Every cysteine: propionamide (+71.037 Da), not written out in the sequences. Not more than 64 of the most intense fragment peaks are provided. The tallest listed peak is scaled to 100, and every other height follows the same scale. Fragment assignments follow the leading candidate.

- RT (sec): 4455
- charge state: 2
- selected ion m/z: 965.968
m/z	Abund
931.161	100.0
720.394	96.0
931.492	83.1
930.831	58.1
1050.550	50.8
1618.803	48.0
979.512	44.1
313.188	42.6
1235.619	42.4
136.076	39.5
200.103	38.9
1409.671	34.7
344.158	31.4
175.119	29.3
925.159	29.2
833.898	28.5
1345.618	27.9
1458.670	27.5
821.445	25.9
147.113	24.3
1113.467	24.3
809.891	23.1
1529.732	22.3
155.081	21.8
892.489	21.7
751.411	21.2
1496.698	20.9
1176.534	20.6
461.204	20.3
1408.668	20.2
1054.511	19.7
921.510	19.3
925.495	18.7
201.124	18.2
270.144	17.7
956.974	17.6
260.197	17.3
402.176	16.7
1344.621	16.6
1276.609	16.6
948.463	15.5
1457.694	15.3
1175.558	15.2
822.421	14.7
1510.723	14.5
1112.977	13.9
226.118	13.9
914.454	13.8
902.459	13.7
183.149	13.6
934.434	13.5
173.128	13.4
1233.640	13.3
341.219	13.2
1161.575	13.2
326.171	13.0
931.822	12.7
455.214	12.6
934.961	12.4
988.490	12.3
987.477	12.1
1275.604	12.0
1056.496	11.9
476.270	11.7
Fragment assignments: {"y1 +K": 147.11, "y2 +I": 260.20, "y4 +TD": 476.27, "y6 +PF": 720.39, "y7 +T": 821.45, "y8 +A": 892.49, "y9 +S": 979.51, "y10 +A": 1050.55, "y12 +GQ": 1235.62, "y13 +C": 1409.67, "y14 +S": 1496.70, "b2 +LS": 201.12, "y11-NH3": 1161.58, "b3-H2O": 270.14, "a2": 173.13, "int GQAS": 344.16, "int PFTD": 461.20}
Possible sequences:
1. LSSFSCGQASATPFTDIK	firm
PTMs: only the fixed ones | Protein's organism: Homo sapiens

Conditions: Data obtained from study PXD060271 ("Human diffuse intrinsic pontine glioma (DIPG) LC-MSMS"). The sample was sourced from Homo sapiens. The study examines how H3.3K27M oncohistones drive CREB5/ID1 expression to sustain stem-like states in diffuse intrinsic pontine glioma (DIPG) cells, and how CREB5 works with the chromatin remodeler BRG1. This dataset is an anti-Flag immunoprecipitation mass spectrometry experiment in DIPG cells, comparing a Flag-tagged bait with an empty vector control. The proteins were cleaved with trypsin. MS2 spectra: HCD, acquired on Q Exactive HF.